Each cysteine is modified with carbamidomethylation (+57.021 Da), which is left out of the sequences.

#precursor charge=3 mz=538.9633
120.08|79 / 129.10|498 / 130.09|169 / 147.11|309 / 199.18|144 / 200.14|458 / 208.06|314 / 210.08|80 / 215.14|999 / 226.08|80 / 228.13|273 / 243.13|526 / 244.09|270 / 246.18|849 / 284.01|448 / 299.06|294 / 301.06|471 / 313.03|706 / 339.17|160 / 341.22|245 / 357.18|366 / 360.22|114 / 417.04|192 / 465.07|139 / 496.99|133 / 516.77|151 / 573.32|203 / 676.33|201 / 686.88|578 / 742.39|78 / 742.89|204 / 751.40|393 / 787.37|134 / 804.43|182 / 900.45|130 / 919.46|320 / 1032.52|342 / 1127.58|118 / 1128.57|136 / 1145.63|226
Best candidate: LENLLLDKWEN(+0.98)VK
Confidence: very high, 99%
Not ruled out: none in contention
Molecular formula: C74H119N17O23
Theoretical neutral mass: 1613.8665 Da
Explained intensity: 69%
Order taken from the database: W9-N11
Fragment annotation:
120.08|79 <unknown> / 129.10|498 <y_1-H2O> / 130.09|169 <y_1-NH3> / 147.11|309 <y_1> / 199.18|144 <unknown> / 200.14|458 <NL-CO internal> / 208.06|314 <unknown> / 210.08|80 <unknown> / 215.14|999 <a_2> / 226.08|80 <EN-H2O internal> / 228.13|273 <NL internal> / 243.13|526 <b_2> / 244.09|270 <EN internal> / 246.18|849 <y_2> / 284.01|448 <unknown> / 299.06|294 <unknown> / 301.06|471 <unknown> / 313.03|706 <unknown> / 339.17|160 <b_3-H2O> / 341.22|245 <NLL internal> / 357.18|366 <b_3> / 360.22|114 <unknown> / 417.04|192 <unknown> / 465.07|139 <unknown> / 496.99|133 <unknown> / 516.77|151 <y_8^2> / 573.32|203 <y_9^2> / 676.33|201 <y_5> / 686.88|578 <y_11^2> / 742.39|78 <y_12-H2O^2> / 742.89|204 <y_12-NH3^2> / 751.40|393 <y_12^2> / 787.37|134 <unknown> / 804.43|182 <y_6> / 900.45|130 <unknown> / 919.46|320 <y_7> / 1032.52|342 <y_8> / 1127.58|118 <unknown> / 1128.57|136 <unknown> / 1145.63|226 <y_9>

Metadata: The sample material stems from Homo sapiens. Digestion: trypsin. Peptide fragmentation: HCD.